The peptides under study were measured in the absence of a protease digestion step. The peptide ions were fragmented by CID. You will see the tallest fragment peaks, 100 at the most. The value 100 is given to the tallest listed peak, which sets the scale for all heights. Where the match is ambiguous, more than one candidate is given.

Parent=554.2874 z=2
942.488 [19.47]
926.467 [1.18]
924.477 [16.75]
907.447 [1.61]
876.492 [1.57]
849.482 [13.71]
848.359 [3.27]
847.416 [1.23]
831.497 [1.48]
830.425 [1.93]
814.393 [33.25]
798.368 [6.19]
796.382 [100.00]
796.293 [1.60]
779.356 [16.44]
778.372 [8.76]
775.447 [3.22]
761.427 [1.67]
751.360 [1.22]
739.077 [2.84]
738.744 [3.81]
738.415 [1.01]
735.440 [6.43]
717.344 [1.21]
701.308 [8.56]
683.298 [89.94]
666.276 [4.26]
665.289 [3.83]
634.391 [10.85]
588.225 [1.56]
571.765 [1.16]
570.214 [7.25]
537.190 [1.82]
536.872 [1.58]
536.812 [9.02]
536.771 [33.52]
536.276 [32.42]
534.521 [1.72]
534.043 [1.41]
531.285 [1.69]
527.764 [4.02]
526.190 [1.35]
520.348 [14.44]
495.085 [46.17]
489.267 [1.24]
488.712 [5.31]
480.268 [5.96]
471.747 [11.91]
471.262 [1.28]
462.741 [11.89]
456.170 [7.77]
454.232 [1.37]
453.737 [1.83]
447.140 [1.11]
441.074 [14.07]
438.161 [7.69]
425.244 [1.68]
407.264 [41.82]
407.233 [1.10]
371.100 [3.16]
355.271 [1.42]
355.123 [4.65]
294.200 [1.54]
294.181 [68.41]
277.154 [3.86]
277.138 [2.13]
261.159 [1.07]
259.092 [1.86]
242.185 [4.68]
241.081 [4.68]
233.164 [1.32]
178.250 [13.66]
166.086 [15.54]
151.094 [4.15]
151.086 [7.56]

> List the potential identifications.
* EENTNILKF [99%]

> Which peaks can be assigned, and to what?
y_1 166.086
b_2-H2O 241.081
int LK 242.185
b_2 259.092
y_2-NH3 277.154
y_2 294.181
b_3-H2O 355.123
int ILK 355.271
y_3 407.264
y_7(2+) 425.244
b_4-H2O 456.170
b_8-H2O(2+) 462.741
b_8(2+) 471.747
y_4 520.348
b_5-H2O 570.214
b_5 588.225
y_5 634.391
b_6-H2O 683.298
b_6 701.308
y_6 735.440
b_7-H2O 796.382
b_7 814.393
y_7 849.482
b_8-H2O 924.477
b_8 942.488

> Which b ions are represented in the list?
b2, b5, b6, b7 and b8.

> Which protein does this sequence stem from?
Tropomodulin-3 (TMOD3, Q9NYL9), residues 310 to 318.

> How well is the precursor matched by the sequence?
Referenced to the computed m/z of 554.2877, the error is -0.5 ppm.

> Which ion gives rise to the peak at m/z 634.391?
m/z 634.391: y_5, the last 5 residues (NILKF), charge 1+.